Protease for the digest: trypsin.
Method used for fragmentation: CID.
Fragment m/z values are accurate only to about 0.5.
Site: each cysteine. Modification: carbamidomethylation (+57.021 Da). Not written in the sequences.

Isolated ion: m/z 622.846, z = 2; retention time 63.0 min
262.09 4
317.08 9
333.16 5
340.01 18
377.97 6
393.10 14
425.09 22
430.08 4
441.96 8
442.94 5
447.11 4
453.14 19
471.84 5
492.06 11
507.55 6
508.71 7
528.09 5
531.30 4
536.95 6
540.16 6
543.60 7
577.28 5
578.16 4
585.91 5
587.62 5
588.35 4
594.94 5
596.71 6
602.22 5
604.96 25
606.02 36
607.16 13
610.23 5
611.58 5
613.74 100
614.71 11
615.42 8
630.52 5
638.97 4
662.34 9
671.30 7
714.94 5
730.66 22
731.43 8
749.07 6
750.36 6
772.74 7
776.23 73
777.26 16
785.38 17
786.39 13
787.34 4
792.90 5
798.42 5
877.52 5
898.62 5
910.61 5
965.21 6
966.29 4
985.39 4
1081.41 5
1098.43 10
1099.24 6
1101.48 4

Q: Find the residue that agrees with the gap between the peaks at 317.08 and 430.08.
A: The interval measures 113.00 and matches leucine or isoleucine (L/I), residue mass 113.08.

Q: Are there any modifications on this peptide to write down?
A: No, nothing to report.

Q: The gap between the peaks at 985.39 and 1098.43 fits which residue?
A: The spacing of 113.04 matches leucine or isoleucine (L/I), whose residue mass is 113.08.

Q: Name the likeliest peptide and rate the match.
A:
* DGSSINQLLGIK	firm, 99%

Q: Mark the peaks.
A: 317.08 (y3), 430.08 (y4), 671.30 (y6), 785.38 (y7), 393.10 (y7++), 985.39 (b10), 1098.43 (b11), 441.96 (b5-H2O), 1081.41 (b11-NH3), 613.74 (precursor-H2O++), 1099.24 (b11 isotope)

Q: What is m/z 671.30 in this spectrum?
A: The annotation at m/z 671.30 is y6, which stands for the last 6 residues (QLLGIK), charge 1+.

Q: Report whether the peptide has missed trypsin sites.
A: None.

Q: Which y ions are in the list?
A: y3, y4, y6 and y7.